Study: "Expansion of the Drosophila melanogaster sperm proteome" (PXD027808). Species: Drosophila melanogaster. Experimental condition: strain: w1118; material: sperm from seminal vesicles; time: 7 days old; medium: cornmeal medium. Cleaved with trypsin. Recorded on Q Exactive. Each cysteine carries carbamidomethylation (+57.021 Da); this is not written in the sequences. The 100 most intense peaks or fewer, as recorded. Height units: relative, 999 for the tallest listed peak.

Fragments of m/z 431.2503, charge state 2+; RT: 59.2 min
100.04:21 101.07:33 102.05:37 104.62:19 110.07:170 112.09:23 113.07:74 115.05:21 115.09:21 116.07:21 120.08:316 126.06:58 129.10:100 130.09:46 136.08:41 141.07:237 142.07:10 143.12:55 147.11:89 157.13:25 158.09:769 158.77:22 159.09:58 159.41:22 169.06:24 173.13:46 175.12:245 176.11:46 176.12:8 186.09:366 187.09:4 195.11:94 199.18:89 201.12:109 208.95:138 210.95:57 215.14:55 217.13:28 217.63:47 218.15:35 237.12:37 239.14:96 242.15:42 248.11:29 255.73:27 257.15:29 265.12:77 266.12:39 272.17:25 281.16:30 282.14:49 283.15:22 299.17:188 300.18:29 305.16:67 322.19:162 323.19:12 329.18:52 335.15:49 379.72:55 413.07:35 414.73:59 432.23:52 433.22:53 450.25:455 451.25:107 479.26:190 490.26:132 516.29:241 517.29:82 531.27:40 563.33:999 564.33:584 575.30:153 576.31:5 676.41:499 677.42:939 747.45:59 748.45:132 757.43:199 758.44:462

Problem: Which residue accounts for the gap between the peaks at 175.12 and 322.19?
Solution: Here the gap is 147.07, a match for phenylalanine (F) with its residue mass of 147.07.

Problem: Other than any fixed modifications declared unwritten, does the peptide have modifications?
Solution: The answer is no.

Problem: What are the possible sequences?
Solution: NALLQFR - confident

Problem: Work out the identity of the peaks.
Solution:
y(1)	175.12
y(2)	322.19
y(3)	450.25
y(4)	563.33
y(5)	676.41
y(6)	747.45
b(2)	186.09
b(3)	299.17
y(2)-NH3	305.16
y(3)-NH3	433.22
b(2)-NH3	169.06
b(3)-H2O	281.16
b(3)-NH3	282.14
a(2)	158.09
LQ internal	242.15
immonium Q	101.07
immonium R-NH3	112.09
immonium F	120.08
a(2) iso1	159.09
y(1) iso1	176.12
b(2) iso1	187.09
b(3)-NH3 iso1	283.15
b(3) iso1	300.18
y(3) iso1	451.25
y(4) iso1	564.33